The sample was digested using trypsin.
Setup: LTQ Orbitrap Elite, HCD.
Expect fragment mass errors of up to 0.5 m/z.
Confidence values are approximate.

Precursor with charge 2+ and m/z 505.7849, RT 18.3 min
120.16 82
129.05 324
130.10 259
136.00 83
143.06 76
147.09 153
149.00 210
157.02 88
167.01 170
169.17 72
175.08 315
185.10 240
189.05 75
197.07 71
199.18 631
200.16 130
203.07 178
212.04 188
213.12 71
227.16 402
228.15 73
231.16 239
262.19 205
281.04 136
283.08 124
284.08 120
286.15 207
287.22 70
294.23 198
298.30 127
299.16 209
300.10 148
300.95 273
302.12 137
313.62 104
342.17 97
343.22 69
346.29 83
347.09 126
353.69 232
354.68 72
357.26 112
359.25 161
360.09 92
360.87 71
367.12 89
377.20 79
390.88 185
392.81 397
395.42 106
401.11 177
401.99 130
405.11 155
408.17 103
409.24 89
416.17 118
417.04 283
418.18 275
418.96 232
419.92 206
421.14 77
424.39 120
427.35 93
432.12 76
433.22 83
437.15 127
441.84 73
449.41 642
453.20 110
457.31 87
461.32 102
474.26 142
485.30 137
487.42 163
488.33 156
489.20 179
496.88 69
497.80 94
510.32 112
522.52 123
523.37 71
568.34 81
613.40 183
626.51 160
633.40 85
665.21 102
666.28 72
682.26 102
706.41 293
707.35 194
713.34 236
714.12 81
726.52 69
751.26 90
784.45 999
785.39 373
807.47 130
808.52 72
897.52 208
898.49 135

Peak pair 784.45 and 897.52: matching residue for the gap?
Peak-to-peak difference 113.07; matches leucine or isoleucine (L/I), residue mass 113.08.

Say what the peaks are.
147.09 [y1], 262.19 [y2], 489.20 [y5], 713.34 [y7], 784.45 [y8], 392.81 [y8++], 897.52 [y9], 449.41 [y9++], 227.16 [b2], 298.30 [b3], 129.05 [y1-H2O], 199.18 [a2], 357.26 [a4 or y7++], 496.88 [parent-H2O++], 785.39 [y8 iso1], 898.49 [y9 iso1]

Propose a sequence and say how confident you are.
ILASHAGVDK, 0.99

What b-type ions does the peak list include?
b2 and b3.

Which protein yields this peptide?
3-isopropylmalate dehydratase large subunit (leuC, B8I4G0, Ruminiclostridium cellulolyticum), residues 9 to 18.